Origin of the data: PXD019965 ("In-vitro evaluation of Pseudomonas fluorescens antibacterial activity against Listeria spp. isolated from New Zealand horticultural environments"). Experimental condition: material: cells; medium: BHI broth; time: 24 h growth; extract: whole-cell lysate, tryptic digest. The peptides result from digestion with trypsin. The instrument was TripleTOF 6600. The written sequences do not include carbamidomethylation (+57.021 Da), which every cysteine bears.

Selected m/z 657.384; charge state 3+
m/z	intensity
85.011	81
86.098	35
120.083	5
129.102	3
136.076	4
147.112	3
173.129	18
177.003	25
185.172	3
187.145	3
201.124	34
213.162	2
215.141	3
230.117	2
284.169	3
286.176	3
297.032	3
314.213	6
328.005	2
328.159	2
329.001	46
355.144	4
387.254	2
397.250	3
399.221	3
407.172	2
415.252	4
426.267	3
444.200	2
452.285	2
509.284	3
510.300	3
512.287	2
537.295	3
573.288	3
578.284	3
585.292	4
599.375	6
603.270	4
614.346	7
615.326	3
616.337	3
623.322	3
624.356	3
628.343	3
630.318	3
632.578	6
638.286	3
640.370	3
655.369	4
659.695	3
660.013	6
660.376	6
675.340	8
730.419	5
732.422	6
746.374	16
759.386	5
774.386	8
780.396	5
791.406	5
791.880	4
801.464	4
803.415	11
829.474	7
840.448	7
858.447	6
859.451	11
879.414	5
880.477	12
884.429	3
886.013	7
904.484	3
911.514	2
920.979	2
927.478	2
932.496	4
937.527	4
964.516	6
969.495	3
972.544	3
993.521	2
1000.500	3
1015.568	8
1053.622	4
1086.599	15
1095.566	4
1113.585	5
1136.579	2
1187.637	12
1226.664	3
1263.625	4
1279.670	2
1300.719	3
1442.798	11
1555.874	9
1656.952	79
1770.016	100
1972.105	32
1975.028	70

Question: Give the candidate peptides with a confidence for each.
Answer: SLITLAALTALKCPQELK (very strong)

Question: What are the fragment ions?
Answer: 147.112 [y1], 614.346 [y5], 774.386 [y6], 1015.568 [y8], 1086.599 [y9], 1187.637 [y10], 1300.719 [y11], 1442.798 [y13], 1555.874 [y14], 1656.952 [y15], 1770.016 [y16], 201.124 [b2], 314.213 [b3], 415.252 [b4], 599.375 [b6], 129.102 [y1-18], 397.250 [b4-18], 173.129 [a2], 286.176 [internal TLA], 86.098 [immonium L/I]
Another precursor seems to contribute: TLGEASQVVDLLAENGLSR (3+, m/z 658.02): 215.141 [b2], 675.340 [y6], 746.374 [y7], 972.544 [y9], 1226.664 [b12]